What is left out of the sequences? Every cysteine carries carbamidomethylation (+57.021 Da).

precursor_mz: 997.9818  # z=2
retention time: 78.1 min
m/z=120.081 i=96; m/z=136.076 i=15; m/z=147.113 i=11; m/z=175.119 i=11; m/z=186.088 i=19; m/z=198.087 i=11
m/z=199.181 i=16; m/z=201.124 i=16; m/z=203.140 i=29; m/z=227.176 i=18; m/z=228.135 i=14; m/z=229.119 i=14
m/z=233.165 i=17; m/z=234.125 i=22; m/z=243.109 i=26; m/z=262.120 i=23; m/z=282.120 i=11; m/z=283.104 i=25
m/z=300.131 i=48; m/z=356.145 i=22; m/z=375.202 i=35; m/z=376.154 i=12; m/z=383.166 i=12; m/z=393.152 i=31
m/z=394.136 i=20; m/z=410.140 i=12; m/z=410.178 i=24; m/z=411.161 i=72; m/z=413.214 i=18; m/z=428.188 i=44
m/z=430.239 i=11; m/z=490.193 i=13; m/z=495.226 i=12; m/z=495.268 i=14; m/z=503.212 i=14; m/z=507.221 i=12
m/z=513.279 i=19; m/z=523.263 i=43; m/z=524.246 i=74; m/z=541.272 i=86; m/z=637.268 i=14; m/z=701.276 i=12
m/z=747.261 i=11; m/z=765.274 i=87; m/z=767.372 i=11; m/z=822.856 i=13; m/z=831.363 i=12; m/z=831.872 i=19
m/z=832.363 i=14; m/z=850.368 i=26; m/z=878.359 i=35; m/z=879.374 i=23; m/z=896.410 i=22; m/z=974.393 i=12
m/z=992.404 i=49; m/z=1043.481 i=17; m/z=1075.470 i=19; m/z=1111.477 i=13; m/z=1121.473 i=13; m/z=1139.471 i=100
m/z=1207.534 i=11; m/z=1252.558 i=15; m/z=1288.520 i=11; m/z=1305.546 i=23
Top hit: QNGQLPEEFM[Oxidation]DINFLLA (0.99)
Modified residues: oxidation on M10
Theoretical neutral mass: 1993.9455 Da
Error: +1.8 ppm
Explained intensity: 63%
Precursor neutral mass: 1993.949 Da
Cleavage: one end was not made by the enzyme
Residues whose order the peaks leave open: Q1-N2, P6-E7, M10-D11, I12-L15, L16-A17
Peak identities: 203.14 is y2+, 243.11 is b2+, 300.13 is b3+, 428.19 is b4+, 541.27 is b5+, 767.37 is b7+, 896.41 is b8+, 1043.48 is b9+, 1305.55 is b11+, 282.12 is b3-H2O+, 283.10 is b3-NH3+, 410.18 is b4-H2O+, 411.16 is b4-NH3+, 523.26 is b5-H2O+, 524.25 is b5-NH3+, 1288.52 is b11-NH3+, 513.28 is a5+, 186.09 is internal-GQ, 199.18 is internal-LL-CO, 201.12 is internal-DI-CO, 227.18 is internal-LL, 228.14 is internal-IN, 229.12 is internal-DI, 234.13 is internal-NF-CO, 262.12 is internal-NF, 356.15 is internal-PEE, 375.20 is internal-INF, 376.15 is internal-M[Oxidation]DI, 410.14 is internal-FM[Oxidation]D, 413.21 is internal-NGQL, 503.21 is internal-PEEF, 765.27 is internal-PEEFM[Oxidation]D, 120.08 is imm F

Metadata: organism=Dehalobacter restrictus. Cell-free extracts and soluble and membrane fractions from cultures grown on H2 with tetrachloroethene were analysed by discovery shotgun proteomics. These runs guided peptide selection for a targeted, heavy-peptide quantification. The enzyme used for digestion was trypsin. Spectra were acquired by HCD fragmentation; the instrument was Orbitrap Exploris 480.